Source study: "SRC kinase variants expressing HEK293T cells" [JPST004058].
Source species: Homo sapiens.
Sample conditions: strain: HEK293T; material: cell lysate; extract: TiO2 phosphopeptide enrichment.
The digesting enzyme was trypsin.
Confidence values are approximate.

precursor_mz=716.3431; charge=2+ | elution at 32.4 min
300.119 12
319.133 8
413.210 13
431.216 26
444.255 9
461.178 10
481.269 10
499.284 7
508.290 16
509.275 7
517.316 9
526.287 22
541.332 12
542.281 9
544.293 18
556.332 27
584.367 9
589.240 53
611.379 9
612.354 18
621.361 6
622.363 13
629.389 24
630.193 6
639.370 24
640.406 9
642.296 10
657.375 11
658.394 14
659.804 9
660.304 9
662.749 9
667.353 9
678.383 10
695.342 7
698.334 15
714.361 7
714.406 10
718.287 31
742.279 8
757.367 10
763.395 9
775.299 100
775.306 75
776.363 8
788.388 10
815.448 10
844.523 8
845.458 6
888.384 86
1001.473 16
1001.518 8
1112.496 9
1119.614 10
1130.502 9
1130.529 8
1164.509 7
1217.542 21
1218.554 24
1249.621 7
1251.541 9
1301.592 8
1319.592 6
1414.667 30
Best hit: LTSELLGEGAY(+79.97)AK
Posterior probability: 0.99
Formula: C60H99N14O24P; Calculated mass: 1430.6694 Da; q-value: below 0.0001; Taxon: Homo sapiens; Residues the ladder does not order: G9-A10, Y11-K13
Labelled peaks: 413.210: b4-H2O; 431.216: b4; 461.178: y3; 526.287: b5-H2O; 544.293: b5; 589.240: y5; 629.389: a6; 639.370: b6-H2O; 657.375: b6; 659.804: y12++; 660.304: y12++ isotope; 667.353: p-H3PO4++; 714.406: b7; 718.287: y6; 775.299: y7; 888.384: y8; 1001.473: y9; 1112.496: y10-H2O; 1130.502: y10; 1217.542: y11; 1218.554: y11 isotope; 1301.592: y12-NH3